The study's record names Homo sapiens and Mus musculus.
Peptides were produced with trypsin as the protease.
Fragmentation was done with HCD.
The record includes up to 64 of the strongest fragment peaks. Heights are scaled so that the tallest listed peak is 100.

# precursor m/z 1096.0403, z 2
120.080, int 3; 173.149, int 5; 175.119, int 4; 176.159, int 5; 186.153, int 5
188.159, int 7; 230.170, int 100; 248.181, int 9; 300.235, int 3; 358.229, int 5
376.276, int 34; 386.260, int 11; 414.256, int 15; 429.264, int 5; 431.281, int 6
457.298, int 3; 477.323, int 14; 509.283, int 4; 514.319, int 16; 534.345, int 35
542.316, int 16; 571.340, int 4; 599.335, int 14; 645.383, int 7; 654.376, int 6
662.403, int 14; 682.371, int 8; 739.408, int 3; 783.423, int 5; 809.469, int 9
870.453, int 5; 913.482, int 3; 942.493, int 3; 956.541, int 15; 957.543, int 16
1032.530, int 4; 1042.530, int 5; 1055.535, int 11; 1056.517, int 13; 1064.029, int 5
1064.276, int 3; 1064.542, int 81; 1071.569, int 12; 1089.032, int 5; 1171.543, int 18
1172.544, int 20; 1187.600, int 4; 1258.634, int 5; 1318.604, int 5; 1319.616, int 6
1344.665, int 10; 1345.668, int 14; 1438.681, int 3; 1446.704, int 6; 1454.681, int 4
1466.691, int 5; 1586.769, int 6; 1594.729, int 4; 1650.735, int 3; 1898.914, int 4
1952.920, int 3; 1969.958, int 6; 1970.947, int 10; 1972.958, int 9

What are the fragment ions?
mz,ion
230.170,cleaved tag
534.345,y3
376.276,y1
1172.544,b10-CH4SO isotope
1171.543,b10-CH4SO
514.319,a3
542.316,b3
957.543,y6 isotope
956.541,y6
414.256,b2
599.335,b4
477.323,y2
1345.668,y10 isotope
662.403,y4
1056.517,b9-CH4SO
1071.569,y7
386.260,a2
1344.665,y10
809.469,y5
682.371,b5-CH4SO
645.383,y4-NH3
1319.616,b11-CH4SO isotope
870.453,b7-CH4SO
783.423,b6-CH4SO
1318.604,b11-CH4SO
571.340,a4
120.080,immonium F

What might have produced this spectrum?
[TMT6plex]-PSQGM[Oxidation]TSADDFFQGTK[TMT6plex]
Posterior probability: 99%
Competing matches: none

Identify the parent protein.
Dihydropyrimidinase-related protein 1 (Crmp1, P97427, Mus musculus), residues 79 to 94.

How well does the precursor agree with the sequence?
Computed m/z 1096.0407, giving -0.4 ppm error.

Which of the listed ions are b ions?
b2, b3 and b4.

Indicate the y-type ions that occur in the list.
y1, y2, y3, y4, y5, y6, y7 and y10.